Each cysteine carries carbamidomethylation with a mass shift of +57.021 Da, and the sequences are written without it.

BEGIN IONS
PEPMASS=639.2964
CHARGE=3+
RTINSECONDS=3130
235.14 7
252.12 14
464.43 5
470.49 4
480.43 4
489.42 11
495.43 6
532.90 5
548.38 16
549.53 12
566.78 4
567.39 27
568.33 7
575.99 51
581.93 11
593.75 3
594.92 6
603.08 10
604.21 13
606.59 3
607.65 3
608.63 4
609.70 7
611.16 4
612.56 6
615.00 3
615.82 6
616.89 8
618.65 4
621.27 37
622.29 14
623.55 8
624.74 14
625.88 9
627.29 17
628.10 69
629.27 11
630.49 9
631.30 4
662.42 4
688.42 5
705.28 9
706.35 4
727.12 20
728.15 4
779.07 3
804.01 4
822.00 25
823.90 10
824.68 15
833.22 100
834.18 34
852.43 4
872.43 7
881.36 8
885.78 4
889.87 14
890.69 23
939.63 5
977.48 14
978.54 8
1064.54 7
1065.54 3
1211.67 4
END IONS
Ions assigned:
977.48 → y8+
489.42 → y8++
1064.54 → y9+
532.90 → y9++
1211.67 → y10+
727.12 → y12++
833.22 → y14++
889.87 → y15++
252.12 → b2+
705.28 → b6+
852.43 → b7+
939.63 → b8+
804.01 → b14++
823.90 → y14-H2O++
235.14 → b2-NH3+
881.36 → y15-NH3++ or y15-H2O++
706.35 → b6+ M+1
978.54 → y8+ M+1
1065.54 → y9+ M+1
Candidates, best first:
1) HNPDIQFSPTHTACYK | 0.99
Modified residues: only the fixed ones; Calculated monoisotopic mass: 1914.8683 Da; Share of listed intensity explained: 32%; Cleavages seen: 7 of 15; Protein: F-box protein MET30 (MET30, P39014); Protein's organism: Saccharomyces cerevisiae; Neutral mass: 1914.867 Da; Stretches of unproven order: P3-D4, I5-Q6, P9-C14, Y15-K16

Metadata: Species sampled: Saccharomyces cerevisiae. The study looks for older proteins that are asymmetrically kept by budding yeast mother cells during division. Cells were synchronized in G1 with alpha-factor mating pheromone, then grown through one cycle while newly made proteins were labelled with a stable isotope amino acid. Mother and daughter cells were then separated and analysed in three datasets, each split into fractions. The sample: material: mother cells; treatment: alpha-factor synchronization; time: one cell cycle after G1 release; fraction: fraction 15. Digestion of the proteins employed trypsin. Measured on LTQ Orbitrap. Fragment m/z values are accurate only to about 0.5.